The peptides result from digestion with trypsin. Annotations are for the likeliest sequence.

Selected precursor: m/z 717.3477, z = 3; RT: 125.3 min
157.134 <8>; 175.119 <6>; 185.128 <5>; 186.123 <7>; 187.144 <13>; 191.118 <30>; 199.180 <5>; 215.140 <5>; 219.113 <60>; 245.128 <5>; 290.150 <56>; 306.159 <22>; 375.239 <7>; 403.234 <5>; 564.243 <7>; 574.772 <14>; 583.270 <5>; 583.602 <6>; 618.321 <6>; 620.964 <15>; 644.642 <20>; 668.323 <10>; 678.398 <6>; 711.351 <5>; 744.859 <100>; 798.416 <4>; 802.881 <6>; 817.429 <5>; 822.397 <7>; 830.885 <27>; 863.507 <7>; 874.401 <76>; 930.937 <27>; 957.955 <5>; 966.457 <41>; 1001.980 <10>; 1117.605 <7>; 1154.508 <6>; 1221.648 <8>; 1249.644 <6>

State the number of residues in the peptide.
19 residues in total.

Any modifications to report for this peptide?
No.

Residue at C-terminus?
R, arginine.

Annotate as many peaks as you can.
y1 +R = 175.119; y2 +M = 306.159; y4 +EE = 564.243; y9^2 = 574.772; y12^2 +PKD = 744.859; y14^2 +GD = 830.885; y15^2 +S = 874.401; y16^2 +L = 930.937; y16^3 = 620.964; y17^2 +A = 966.457; y17^3 = 644.642; y18^2 +A = 1001.980; y18^3 = 668.323; b2 +FA = 219.113; b3 +A = 290.150; b4 +L = 403.234; y17-17^2 = 957.955; a2 = 191.118; a4 = 375.239; AL-28 internal = 157.134; AL internal = 185.128

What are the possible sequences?
FAALSGDPKDIERADEEMR [99%]